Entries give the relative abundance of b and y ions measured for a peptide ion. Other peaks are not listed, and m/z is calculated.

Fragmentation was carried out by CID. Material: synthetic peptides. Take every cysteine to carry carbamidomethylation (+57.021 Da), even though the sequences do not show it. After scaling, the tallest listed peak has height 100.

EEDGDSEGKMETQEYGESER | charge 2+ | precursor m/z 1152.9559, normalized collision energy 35
374.119 1 b3
391.194 9 y3
520.236 3 y4
539.703 1 b10(2+)
546.168 1 b5
577.258 17 y5
604.225 1 b11(2+)
614.260 1 y10(2+)
633.200 2 b6
718.778 1 b13(2+)
740.321 31 y6
743.828 3 y12(2+)
762.242 4 b7
783.299 4 b14(2+)
819.264 2 b8
836.860 3 y14(2+)
869.364 20 y7
880.376 72 y15(2+)
893.341 2 b16(2+)
937.889 5 y16(2+)
947.359 3 b9
957.863 8 b17(2+)
966.400 100 y17(2+)
997.422 16 y8
1023.913 22 y18(2+)
1065.900 4 b19(2+)
1078.399 8 b10
1088.435 35 y19(2+)
1098.470 47 y9
1207.442 9 b11
1227.512 42 y10
1308.490 4 b12
1358.553 56 y11
1436.548 3 b13
1486.648 8 y12
1543.669 36 y13
1565.591 6 b14
1672.712 5 y14
1728.654 3 b15
1759.744 5 y15
1785.676 1 b16
1914.718 3 b17
1931.792 1 y17

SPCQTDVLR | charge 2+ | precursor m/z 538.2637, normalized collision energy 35
175.119 17 y1
185.092 9 b2
288.203 19 y2
302.177 1 y5(2+)
345.123 10 b3
366.206 3 y6(2+)
387.271 31 y3
446.221 97 y7(2+)
473.181 21 b4
494.748 100 y8(2+)
502.298 30 y4
574.229 6 b5
603.346 66 y5
689.256 20 b6
731.405 60 y6
788.324 6 b7
891.435 56 y7
901.408 17 b8
988.488 2 y8

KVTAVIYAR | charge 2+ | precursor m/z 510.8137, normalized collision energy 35
175.119 1 y1
228.171 7 b2
246.156 1 y2
250.166 1 b5(2+)
311.190 1 y5(2+)
329.218 2 b3
346.708 1 y6(2+)
388.239 1 b7(2+)
397.232 1 y7(2+)
400.255 4 b4
409.219 9 y3
423.758 1 b8(2+)
446.766 1 y8(2+)
499.324 7 b5
522.303 21 y4
612.408 4 b6
621.372 18 y5
692.409 17 y6
775.471 4 b7
793.457 100 y7
846.508 2 b8
892.525 46 y8

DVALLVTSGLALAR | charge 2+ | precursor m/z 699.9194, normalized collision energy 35
215.103 3 b2
246.156 19 y2
286.140 11 b3
344.211 1 y7(2+)
359.240 46 y3
399.224 18 b4
430.277 57 y4
444.269 1 y9(2+)
512.308 31 b5
543.361 25 y5
557.353 2 y11(2+)
592.872 8 y12(2+)
600.383 100 y6
611.376 40 b6
642.406 2 y13(2+)
687.415 45 y7
712.424 20 b7
788.462 61 y8
799.456 33 b8
856.477 10 b9
887.531 50 y9
969.562 45 b10
1000.615 29 y10
1040.599 58 b11
1113.699 4 y11
1153.683 42 b12
1184.736 2 y12
1224.720 13 b13
1283.805 1 y13

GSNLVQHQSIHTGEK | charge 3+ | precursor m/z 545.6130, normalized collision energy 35
147.113 1 y1
167.092 1 y3(2+)
259.104 9 b3
276.155 1 y2
286.145 4 y5(2+)
333.177 3 y3
342.687 1 y6(2+)
368.690 1 b7(2+)
372.188 13 b4
386.203 3 y7(2+)
432.720 1 b8(2+)
434.225 7 y4
450.233 3 y8(2+)
471.256 8 b5
476.236 2 b9(2+)
518.762 35 y9(2+)
532.778 2 b10(2+)
571.283 17 y5
582.791 26 y10(2+)
599.315 1 b6
601.307 6 b11(2+)
632.326 100 y11(2+)
651.831 2 b12(2+)
680.342 7 b13(2+)
684.367 5 y6
688.868 41 y12(2+)
736.374 14 b7
744.863 22 b14(2+)
745.889 72 y13(2+)
771.400 7 y7
789.405 1 y14(2+)
864.432 2 b8
899.458 3 y8
951.464 1 b9
1036.517 3 y9
1064.548 2 b10
1164.576 1 y10
1201.607 1 b11
1263.644 1 y11

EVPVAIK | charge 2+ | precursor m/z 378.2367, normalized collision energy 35
147.113 10 y1
215.655 1 y4(2+)
229.118 6 b2
260.197 11 y2
264.181 100 y5(2+)
326.171 1 b3
331.234 25 y3
425.239 1 b4
430.302 2 y4
496.277 1 b5
527.355 31 y5
609.361 1 b6
626.424 2 y6

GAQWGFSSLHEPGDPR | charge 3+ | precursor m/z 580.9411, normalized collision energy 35
175.119 1 y1
194.103 1 y3(2+)
257.124 7 b3
271.140 1 y5(2+)
272.172 47 y2
387.199 1 y3
404.191 2 y7(2+)
443.204 9 b4
444.220 2 y4
460.733 2 y8(2+)
500.225 4 b5
504.249 7 y9(2+)
536.254 4 b10(2+)
541.273 3 y5
547.765 8 y10(2+)
600.775 2 b11(2+)
621.299 10 y11(2+)
647.294 4 b6
649.810 33 y12(2+)
670.315 1 y6
734.326 5 b7
735.326 100 b14(2+)
742.849 64 y13(2+)
806.879 10 y14(2+)
807.374 10 y7
821.358 1 b8
920.458 1 y8
934.442 1 b9
1071.501 1 b10
1200.543 1 b11

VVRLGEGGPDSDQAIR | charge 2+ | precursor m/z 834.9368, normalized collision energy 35
288.203 1 y2
355.245 5 b3
359.240 2 y3
433.248 1 b9(2+)
451.222 2 y8(2+)
468.329 1 b4
487.299 74 y4
508.244 1 y10(2+)
525.351 4 b5
534.278 1 b11(2+)
572.765 1 y11(2+)
591.791 1 b12(2+)
601.276 1 y12(2+)
602.326 4 y5
654.393 33 b6
689.358 81 y6
691.339 4 b14(2+)
711.415 4 b7
735.868 4 y14(2+)
747.881 2 b15(2+)
768.436 7 b8
785.403 4 y15(2+)
804.385 5 y7
865.489 1 b9
901.437 7 y8
958.459 5 y9
980.516 100 b10
1015.480 40 y10
1067.548 3 b11
1144.523 3 y11
1182.575 100 b12
1201.544 10 y12
1310.634 2 b13
1314.628 13 y13
1381.671 5 b14
1494.755 10 b15

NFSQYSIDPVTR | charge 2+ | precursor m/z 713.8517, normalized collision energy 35
262.119 21 b2
276.167 5 y2
349.151 5 b3
375.235 2 y3
394.219 1 y7(2+)
472.288 50 y4
477.209 10 b4
539.780 4 y9(2+)
583.296 20 y10(2+)
587.315 100 y5
640.273 36 b5
656.830 7 y11(2+)
700.399 29 y6
727.305 7 b6
787.431 79 y7
840.389 27 b7
950.494 69 y8
955.416 26 b8
1052.468 1 b9
1078.553 22 y9
1151.537 5 b10
1165.585 47 y10
1252.584 2 b11
1312.653 1 y11

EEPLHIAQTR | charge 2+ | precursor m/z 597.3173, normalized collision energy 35
175.119 1 y1
259.092 1 b2
276.167 1 y2
356.145 1 b3
360.190 1 b6(2+)
363.206 9 y6(2+)
404.225 2 y3
419.748 1 y7(2+)
459.738 3 b8(2+)
468.275 50 y8(2+)
475.262 13 y4
510.261 1 b9(2+)
532.796 3 y9(2+)
588.346 100 y5
606.288 1 b5
719.372 4 b6
725.405 9 y6
790.409 1 b7
838.489 1 y7
918.468 1 b8
935.542 5 y8
1019.516 1 b9
1064.585 1 y9

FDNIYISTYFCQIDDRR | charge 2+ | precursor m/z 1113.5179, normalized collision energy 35
331.220 100 y2
377.146 20 b3
446.247 100 y3
490.230 25 b4
555.261 3 y8(2+)
561.274 15 y4
653.293 32 b5
674.358 7 y5
687.317 20 y10(2+)
730.833 47 y11(2+)
766.377 44 b6
787.375 52 y12(2+)
802.417 13 y6
853.409 12 b7
868.907 88 y13(2+)
925.449 63 y14(2+)
954.457 14 b8
962.447 23 y7
1026.462 11 b16(2+)
1039.984 20 y16(2+)
1117.520 12 b9
1264.589 21 b10
1272.579 13 y9
1373.627 6 y10
1424.619 35 b11
1460.659 18 y11
1552.678 20 b12
1573.743 7 y12
1665.762 20 b13
1780.789 35 b14
1895.816 63 b15